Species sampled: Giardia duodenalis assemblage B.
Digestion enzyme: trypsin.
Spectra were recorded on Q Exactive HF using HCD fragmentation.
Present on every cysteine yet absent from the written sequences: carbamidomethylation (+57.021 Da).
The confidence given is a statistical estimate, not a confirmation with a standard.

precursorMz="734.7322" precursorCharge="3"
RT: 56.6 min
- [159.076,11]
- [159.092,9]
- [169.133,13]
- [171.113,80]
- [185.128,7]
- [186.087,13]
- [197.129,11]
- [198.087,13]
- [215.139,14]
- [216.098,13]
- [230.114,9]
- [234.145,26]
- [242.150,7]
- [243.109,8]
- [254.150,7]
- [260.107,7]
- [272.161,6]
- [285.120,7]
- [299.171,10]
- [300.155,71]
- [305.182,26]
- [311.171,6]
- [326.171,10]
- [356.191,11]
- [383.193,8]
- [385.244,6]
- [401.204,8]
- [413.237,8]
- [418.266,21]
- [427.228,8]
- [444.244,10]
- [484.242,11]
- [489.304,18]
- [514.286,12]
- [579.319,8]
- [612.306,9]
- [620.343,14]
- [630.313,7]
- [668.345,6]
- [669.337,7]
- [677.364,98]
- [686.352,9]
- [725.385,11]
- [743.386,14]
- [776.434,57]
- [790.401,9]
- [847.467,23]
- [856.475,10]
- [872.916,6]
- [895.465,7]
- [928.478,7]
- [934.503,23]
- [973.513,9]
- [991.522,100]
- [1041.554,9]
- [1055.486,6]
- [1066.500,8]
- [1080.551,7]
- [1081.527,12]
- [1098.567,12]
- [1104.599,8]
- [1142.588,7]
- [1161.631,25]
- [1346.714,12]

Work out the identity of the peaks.
234.15  y2
305.18  y3
418.27  y4
489.30  y5
620.34  y6
677.36  y7
776.43  y8
847.47  y9
934.50  y10
991.52  y11
1104.60  y12
1161.63  y13
1346.71  y15
895.47  y20^2+
171.11  b2
300.16  b3
413.24  b4
514.29  b5
743.39  b8
856.48  b9
1041.55  b11
1098.57  b12
973.51  y11-18
725.39  b8-18
272.16  a3
385.24  a4
159.08  internal-TG
185.13  internal-AL
186.09  internal-GQ
197.13  internal-IT-18
198.09  internal-GSA-18
215.14  internal-IT
216.10  internal-GSA
230.11  internal-TGA
242.15  internal-GAL
243.11  internal-GQG
260.11  internal-GMA
299.17  internal-LGQ
356.19  internal-LGQG

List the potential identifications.
GIEITTGALGQGIGSAVGMALASK (confidence 99%)

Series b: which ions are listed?
b2, b3, b4, b5, b8, b9, b11 and b12.

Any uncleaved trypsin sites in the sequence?
No.